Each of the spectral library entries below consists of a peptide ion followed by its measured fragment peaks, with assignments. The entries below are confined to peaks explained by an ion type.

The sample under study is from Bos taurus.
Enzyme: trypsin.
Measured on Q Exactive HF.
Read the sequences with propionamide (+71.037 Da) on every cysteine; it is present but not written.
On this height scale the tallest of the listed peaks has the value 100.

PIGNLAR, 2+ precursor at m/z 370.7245
70.066 100 immonium P
86.097 27 immonium L/I
112.087 2 immonium R-NH3
158.092 2 y1-NH3
171.112 1 int(IG)
175.119 10 y1
183.149 71 a2
185.128 1 int(LA)
211.144 9 b2
229.129 2 y2-NH3
246.156 1 y2
268.165 1 b3
285.155 3 int(IGN)
342.212 1 y3-NH3
356.193 1 int(GNLA)
359.238 2 y3
382.208 1 b4
473.283 4 y4
513.273 2 y5-NH3
530.304 68 y5
643.387 24 y6
Confidence: 99%

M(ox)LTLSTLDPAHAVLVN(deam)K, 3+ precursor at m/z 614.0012
129.102 38 y1-H2O
130.087 18 y1-NH3
147.113 30 y1
197.129 28 b2-CH4SO
233.132 100 a2
261.127 75 b2
262.137 13 y2
344.164 19 b3-H2O
361.208 12 y3
391.233 31 y7 2+
475.278 48 y9 2+
532.792 18 y10 2+
573.356 12 y5
639.859 19 y12 2+
683.372 25 y13 2+
790.435 14 y15 2+
949.549 41 y9
1064.567 29 y10
Confidence: 95%

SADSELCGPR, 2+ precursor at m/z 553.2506
84.045 25 immonium E-H2O
86.097 100 immonium L/I
131.082 96 a2
159.076 57 b2
274.104 34 b3
329.193 21 y3
503.237 35 y4
616.322 41 y5
745.368 20 y6
832.389 31 y7
947.423 34 y8
Confidence: 99%

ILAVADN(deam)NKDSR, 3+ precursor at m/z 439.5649
175.119 46 y1
199.181 100 a2
227.175 46 b2
262.152 93 y2
298.214 13 b3
310.161 17 y5 2+
367.674 21 y6 2+
377.180 10 y3
460.708 47 y8 2+
505.275 12 y4
510.241 23 y9 2+
545.762 26 y10 2+
602.300 11 y11 2+
619.308 78 y5
734.344 39 y6
849.364 20 y7
920.406 50 y8
1019.481 11 y9
Confidence: 95%